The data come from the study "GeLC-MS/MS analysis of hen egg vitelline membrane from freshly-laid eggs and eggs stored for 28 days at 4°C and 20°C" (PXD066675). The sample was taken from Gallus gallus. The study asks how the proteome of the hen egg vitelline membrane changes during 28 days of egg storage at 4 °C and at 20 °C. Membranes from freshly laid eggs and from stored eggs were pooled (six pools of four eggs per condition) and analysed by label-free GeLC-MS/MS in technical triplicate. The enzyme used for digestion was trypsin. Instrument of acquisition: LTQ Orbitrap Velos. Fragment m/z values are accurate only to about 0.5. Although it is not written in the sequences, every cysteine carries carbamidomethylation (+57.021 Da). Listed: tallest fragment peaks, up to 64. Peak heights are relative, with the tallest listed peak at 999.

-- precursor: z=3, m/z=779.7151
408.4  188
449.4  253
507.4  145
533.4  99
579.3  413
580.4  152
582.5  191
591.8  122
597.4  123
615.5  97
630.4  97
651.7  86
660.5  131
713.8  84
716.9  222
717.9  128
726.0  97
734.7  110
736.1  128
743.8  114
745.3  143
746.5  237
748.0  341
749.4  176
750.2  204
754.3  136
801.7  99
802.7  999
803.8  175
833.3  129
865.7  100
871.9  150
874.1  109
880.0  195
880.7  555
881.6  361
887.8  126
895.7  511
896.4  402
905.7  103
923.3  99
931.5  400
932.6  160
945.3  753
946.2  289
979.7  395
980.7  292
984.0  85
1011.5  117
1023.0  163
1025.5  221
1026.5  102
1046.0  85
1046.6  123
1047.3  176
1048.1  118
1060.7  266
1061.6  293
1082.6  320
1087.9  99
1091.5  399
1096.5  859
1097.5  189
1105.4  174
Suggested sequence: RHGLDNYRGYSLGNWVCAAK
Estimated confidence: 0.99
Not ruled out: n/a
Chemical formula: C102H153N33O29S
Theoretical neutral mass: 2336.1233 Da
Precursor error: +0.1 ppm
Intensity explained: 37%
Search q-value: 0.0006
Species: Gallus gallus
Observed mass: 2336.123 Da
Order not shown by the fragments: H2-D5, N6-S11, C17-A18
Peak assignments: 449.4 = y(4), 880.0 = y(15)(2+), 1091.5 = y(19)(2+), 579.3 = b(5), 660.5 = b(11)(2+), 716.9 = b(12)(2+), 745.3 = b(13)(2+), 802.7 = b(14)(2+), 895.7 = b(15)(2+), 945.3 = b(16)(2+), 1060.7 = b(18)(2+), 1096.5 = b(19)(2+), 580.4 = b(5)+i